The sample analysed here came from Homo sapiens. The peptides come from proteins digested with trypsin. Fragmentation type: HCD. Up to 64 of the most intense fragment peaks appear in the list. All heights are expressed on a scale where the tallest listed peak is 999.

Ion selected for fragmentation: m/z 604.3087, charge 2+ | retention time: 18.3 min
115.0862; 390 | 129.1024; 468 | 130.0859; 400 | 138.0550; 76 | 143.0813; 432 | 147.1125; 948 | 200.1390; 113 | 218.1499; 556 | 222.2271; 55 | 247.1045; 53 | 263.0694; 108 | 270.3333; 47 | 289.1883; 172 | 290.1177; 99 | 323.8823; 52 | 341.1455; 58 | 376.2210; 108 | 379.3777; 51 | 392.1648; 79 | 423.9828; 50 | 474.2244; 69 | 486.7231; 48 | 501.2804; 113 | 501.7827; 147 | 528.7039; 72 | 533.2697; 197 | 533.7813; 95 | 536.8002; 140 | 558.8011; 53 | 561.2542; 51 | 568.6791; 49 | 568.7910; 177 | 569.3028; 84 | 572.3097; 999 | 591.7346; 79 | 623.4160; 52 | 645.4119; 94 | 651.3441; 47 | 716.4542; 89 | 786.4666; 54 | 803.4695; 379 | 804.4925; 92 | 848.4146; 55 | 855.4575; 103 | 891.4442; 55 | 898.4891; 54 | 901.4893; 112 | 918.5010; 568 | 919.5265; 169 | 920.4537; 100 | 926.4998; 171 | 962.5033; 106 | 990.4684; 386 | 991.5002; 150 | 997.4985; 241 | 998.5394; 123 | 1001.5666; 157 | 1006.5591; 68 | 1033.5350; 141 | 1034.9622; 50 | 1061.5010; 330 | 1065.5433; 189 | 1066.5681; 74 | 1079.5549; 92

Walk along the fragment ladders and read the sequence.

With a charge of 2+, the precursor at m/z 604.3087 amounts to 1206.603 Da as a neutral molecule.

y ladder (C-terminus first), start = water + proton (19.018):
y1 147.1125: +128.0947 = K
y2 218.1499: +71.0374 = A
y3 289.1883: +71.0384 = A
y4 376.2210: +87.0327 = S
y6 645.4119: +269.1909 = a gap (could be L/I + R, in either order)
y7 716.4542: +71.0423 = A
y8 803.4695: +87.0153 = S
y9 918.5010: +115.0315 = D
y10 1065.5433: +147.0423 = M(+15.99)
Last y ion to whole peptide (MH+): 142.07 = maybe A + A

b ions read from the N-terminal end; the starting point is a proton (1.007):
b2 143.0813: +142.0740 = maybe A + A
b3 290.1177: +147.0364 = M(+15.99)
b 990.4684: +700.3507 = an unassigned stretch
b 1061.5010: +71.0326 = A
Final b -> MH+ less water: 128.10 = K

Partial sequence: [142.0740]M[Oxidation]DSA[269.1909]SAAK.

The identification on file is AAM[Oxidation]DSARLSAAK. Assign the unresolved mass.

- AA: calculated 142.074, observed 142.0740
- RL: calculated 269.185, observed 269.1909
Its calculated mass is 1206.603 Da, and the precursor gives 1206.603.

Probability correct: 0.99
Peak assignments:
  115.09 a2
  129.10 y1-H2O
  130.09 y1-NH3
  143.08 b2
  147.11 y1
  200.14 y2-H2O
  218.15 y2
  263.07 int(M[Oxidation]D)
  289.19 y3
  290.12 b3
  341.15 b4-CH4SO
  376.22 y4
  486.72 b10-H2O²⁺
  533.27 y10²⁺
  568.79 y11²⁺
  572.31 parent-CH4SO²⁺
  645.41 y6
  716.45 y7
  803.47 y8
  901.49 y9-NH3
  918.50 y9
  990.47 b10
  1061.50 b11
  1065.54 y10